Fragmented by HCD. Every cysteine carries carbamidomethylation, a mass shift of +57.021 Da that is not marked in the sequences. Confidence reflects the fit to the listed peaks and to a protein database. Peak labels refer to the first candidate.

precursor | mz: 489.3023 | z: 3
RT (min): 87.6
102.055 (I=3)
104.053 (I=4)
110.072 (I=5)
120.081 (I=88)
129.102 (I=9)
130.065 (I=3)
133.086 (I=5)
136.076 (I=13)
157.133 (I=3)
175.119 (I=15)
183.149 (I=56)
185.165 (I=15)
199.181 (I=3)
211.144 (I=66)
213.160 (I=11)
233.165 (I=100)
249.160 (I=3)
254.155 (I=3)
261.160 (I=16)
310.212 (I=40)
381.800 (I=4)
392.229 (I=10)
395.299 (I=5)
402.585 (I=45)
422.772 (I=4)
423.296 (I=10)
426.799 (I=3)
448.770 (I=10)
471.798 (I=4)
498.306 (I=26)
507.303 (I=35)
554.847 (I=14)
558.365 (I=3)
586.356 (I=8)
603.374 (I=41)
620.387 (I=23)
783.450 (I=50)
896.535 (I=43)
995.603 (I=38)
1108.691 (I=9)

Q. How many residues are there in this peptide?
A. It contains 12 residues.

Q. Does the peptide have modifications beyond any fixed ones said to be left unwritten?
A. No modification to report.

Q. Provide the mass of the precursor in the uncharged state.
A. M = (m/z − 1.00728) × 3 = 1464.885 Da.

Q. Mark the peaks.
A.
  175.12 y1 +R
  507.30 y4 +GFK
  254.16 y4(2+)
  620.39 y5 +L
  783.45 y6 +Y
  392.23 y6(2+)
  896.54 y7 +I
  448.77 y7(2+)
  995.60 y8 +V
  498.31 y8(2+)
  1108.69 y9 +L
  554.85 y9(2+)
  603.37 y10(2+) +P
  402.59 y10(3+)
  261.16 b2 +FI
  233.17 a2
  183.15 internal IP-28
  185.17 internal LV-28
  211.14 internal IP
  213.16 internal LV
  310.21 internal PLV
  423.30 internal IPLV
  586.36 internal PLVIY
  120.08 immonium F
  136.08 immonium Y

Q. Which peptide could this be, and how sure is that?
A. FIPLVIYLGFKR
ID confidence: 99%